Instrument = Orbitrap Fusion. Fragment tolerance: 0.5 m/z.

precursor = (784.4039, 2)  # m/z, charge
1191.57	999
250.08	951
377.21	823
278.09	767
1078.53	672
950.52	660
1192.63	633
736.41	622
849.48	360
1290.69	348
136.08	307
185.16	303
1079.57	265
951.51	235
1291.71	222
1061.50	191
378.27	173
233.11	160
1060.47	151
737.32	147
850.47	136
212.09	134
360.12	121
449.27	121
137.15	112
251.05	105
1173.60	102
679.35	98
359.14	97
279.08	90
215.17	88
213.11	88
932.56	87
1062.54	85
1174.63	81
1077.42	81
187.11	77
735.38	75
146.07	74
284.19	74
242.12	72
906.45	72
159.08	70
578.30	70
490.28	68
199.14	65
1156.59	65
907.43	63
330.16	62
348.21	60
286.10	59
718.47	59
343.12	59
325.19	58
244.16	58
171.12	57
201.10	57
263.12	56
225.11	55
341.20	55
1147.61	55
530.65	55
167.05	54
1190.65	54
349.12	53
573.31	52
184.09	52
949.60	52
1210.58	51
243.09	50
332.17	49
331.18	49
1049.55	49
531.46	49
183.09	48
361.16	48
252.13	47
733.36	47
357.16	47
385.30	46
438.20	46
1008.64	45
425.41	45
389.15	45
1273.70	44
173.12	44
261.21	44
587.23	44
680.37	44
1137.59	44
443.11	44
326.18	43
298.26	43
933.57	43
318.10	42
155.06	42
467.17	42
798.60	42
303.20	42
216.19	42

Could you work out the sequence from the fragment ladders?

A precursor at m/z 784.4039 with charge 2+ means a neutral mass of 1566.793 Da.

For the y series, read from the C-terminus and start from water plus a proton (19.018):
y? 185.16: +166.14 = a stretch that the mass alone does not identify
y? 348.21: +163.05 = Y
y? 449.27: +101.06 = T
y? 578.30: +129.03 = E
y? 679.35: +101.05 = T
y? 736.41: +57.06 = G
y? 849.48: +113.07 = L/I
y? 950.52: +101.04 = T
y? 1078.53: +128.01 = K/Q
y? 1191.57: +113.04 = L/I
y? 1290.69: +99.12 = V
Gap between the last y ion and the whole peptide (MH+): 277.11 = a gap that could be N + Y

b ladder, starting at 1.007 for a proton, read from the N-terminus:
b2 278.09: +277.08 = a gap that could be N + Y
b3 377.21: +99.12 = V
b4 490.28: +113.07 = L/I

Sequence with mass gaps: {277.08}VL(K/Q)TLGTETY{166.14}. Any L could be I.

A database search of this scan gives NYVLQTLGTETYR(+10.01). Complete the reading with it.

The gap of 277.08 is NY, calculated 277.106.
The gap of 166.14 is R(+10.01), calculated 166.109.
Whole peptide: calculated 1566.792 Da, measured 1566.793.

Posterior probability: 99%
Annotated peaks: 136.08 immonium Y, 185.16 y1, 250.08 a2, 261.21 b2-NH3, 278.09 b2, 330.16 y2-H2O, 348.21 y2, 359.14 b3-H2O, 360.12 b3-NH3, 377.21 b3, 378.27 b3 iso1, 449.27 y3, 490.28 b4, 578.30 y4, 679.35 y5, 680.37 y5 iso1, 736.41 y6, 737.32 y6 iso1, 849.48 y7, 850.47 y7 iso1, 932.56 y8-H2O, 950.52 y8, 951.51 y8 iso1, 1060.47 y9-H2O, 1061.50 y9-NH3, 1062.54 y9-NH3 iso1, 1078.53 y9, 1079.57 y9 iso1, 1173.60 y10-H2O, 1191.57 y10, 1192.63 y10 iso1, 1273.70 y11-NH3, 1290.69 y11, 1291.71 y11 iso1